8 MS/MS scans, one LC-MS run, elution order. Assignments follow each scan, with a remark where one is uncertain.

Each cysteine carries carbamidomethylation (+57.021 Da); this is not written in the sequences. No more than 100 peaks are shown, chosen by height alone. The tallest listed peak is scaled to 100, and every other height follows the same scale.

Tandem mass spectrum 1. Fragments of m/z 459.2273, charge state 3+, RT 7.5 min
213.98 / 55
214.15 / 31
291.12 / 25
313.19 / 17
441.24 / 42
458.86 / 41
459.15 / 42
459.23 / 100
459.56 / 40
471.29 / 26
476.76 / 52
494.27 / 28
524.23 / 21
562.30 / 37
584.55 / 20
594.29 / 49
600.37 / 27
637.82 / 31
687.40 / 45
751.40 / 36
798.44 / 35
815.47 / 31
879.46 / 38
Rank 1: TSNGHQSK[+42.0106]SM[+15.9949]LK, probable, 90%
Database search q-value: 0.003
Order not fixed by the main ion series: N3-H5, S7-K8, S9-K12
Labelled peaks:
prec+++: 459.23
prec+++ isotope: 459.56
y4: 494.27
y10-CH4SO++: 562.30
y10++: 594.29
y5-CH4SO: 600.37
y11++: 637.82
y6: 751.40
y7: 879.46

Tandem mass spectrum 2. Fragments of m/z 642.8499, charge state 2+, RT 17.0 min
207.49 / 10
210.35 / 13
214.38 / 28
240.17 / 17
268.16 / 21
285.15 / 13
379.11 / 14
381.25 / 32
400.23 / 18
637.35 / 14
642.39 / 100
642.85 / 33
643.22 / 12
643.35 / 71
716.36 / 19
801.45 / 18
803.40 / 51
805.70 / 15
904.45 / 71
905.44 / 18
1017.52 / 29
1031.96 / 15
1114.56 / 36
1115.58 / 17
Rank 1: K[+42.0106]PLSREDEIR, probable, 85%; something else, outside chance, 15%
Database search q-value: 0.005
Order not fixed by the main ion series: S4-R10
Labelled peaks:
a2: 240.17
b2: 268.16
b3: 381.25
prec++: 642.85
y7: 904.45
y7 isotope: 905.44
y8: 1017.52
y9: 1114.56

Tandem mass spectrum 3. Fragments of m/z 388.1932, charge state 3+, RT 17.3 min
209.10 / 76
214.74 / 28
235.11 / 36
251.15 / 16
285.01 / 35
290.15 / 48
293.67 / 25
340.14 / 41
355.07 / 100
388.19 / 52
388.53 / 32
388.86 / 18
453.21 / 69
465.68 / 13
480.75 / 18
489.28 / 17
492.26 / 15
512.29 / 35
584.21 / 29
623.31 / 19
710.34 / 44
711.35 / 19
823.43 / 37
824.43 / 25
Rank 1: MAHISK[+42.0106]YDR, secure, 99%
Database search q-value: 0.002
Order not fixed by the main ion series: M1-A2, D8-R9
Labelled peaks:
y2: 290.15
b3: 340.14
prec+++: 388.19
prec+++ isotope: 388.53
y3: 453.21
y7++: 480.75
y4: 623.31
y5: 710.34
y5 isotope: 711.35
y6: 823.43
y6 isotope: 824.43

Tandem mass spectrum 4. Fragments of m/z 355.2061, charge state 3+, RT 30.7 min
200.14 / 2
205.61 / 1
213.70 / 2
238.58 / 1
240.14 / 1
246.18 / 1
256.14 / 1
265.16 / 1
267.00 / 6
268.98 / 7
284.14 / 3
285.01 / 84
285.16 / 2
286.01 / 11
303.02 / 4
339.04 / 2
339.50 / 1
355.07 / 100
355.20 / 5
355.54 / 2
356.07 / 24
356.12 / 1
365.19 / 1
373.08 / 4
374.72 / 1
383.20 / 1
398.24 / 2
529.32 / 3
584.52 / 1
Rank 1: K[+42.0106]NIHPWVK, probable, 90%
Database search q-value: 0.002
Order not fixed by the main ion series: K1-N2, P5-W6, V7-K8
Labelled peaks:
y2: 246.18
y4++: 265.16
b2: 285.16
prec+++: 355.20
prec+++ isotope: 355.54
b3: 398.24
y4: 529.32

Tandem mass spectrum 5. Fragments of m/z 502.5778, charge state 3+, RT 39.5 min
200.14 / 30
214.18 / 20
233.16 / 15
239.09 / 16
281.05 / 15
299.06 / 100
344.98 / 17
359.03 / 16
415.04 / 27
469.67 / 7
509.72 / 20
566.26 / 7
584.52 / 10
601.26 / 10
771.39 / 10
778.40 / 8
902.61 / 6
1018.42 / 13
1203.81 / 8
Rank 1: NLFISCK[+42.0106]SSHDR, probable, 90%
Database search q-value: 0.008
Order not fixed by the main ion series: N1-F3, S5-C6, S8-R12
Labelled peaks:
a2: 200.14
y8++: 509.72
y9++: 566.26
y5: 601.26
y6: 771.39
y8: 1018.42

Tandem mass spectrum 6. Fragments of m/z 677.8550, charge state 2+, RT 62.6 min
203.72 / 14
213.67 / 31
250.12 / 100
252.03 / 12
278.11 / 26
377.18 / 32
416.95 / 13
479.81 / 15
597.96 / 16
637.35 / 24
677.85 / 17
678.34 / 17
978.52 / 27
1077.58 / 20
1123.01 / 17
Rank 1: NYVNGK[+42.0106]TFLEK, probable, 90%
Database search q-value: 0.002
Order not fixed by the main ion series: N1-Y2, N4-K6, T7-K11
Labelled peaks:
a2: 250.12
b2: 278.11
b3: 377.18
y5: 637.35
prec++: 677.85
y8: 978.52
y9: 1077.58

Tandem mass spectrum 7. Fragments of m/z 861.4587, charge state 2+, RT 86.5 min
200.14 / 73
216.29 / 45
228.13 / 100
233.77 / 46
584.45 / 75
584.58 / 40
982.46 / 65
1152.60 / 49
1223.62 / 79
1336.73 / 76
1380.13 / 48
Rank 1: NLGTIAK[+42.0106]SGTSEFLNK, uncertain, 55%; NLGTIAKSGTSEFLNK[+42.0106], outside chance, 35%
Positional isomers that this scan does not fully resolve.
Labelled peaks under the best match:
a2: 200.14
b2: 228.13
y10: 1152.60
y11: 1223.62
y12: 1336.73

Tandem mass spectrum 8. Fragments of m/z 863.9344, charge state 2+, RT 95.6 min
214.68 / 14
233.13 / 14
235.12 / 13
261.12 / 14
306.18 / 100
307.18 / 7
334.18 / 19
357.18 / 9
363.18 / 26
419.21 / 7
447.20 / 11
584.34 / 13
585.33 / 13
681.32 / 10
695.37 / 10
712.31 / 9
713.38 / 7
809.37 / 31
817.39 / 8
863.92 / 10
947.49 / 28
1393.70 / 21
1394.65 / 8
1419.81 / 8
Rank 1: K[+42.0106]YPYWPHQPIENL, probable, 90%
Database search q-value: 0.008
Order not fixed by the main ion series: K1-Y2, P3-W5, P6-H7, P9-L13
Labelled peaks:
int YP-CO: 233.13
int PH: 235.12
int YP: 261.12
a2: 306.18
a2 isotope: 307.18
b2: 334.18
y3-H2O: 357.18
int PHQ: 363.18
int PYW: 447.20
y5: 585.33
int PYWPH: 681.32
y6-H2O: 695.37
y6: 713.38
int PYWPHQ: 809.37
y8: 947.49
y11: 1393.70

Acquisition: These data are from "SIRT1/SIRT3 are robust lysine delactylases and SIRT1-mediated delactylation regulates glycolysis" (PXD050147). The biological source of the sample is Homo sapiens. HepG2 cell lysates were digested in solution with trypsin. Peptides were enriched with pan anti-Kla or pan anti-Kac antibody beads in NETN buffer, eluted with 0.1% TFA, and analysed label-free on a Q Exactive HF. The sample: strain: HepG2; material: cells; health: hepatoblastoma; genotype: wild type; extract: lysine acetylation peptide enrichment (pan anti-Kac). Proteins were cut into peptides with trypsin. The instrument was Q Exactive HF, and the fragmentation method was HCD.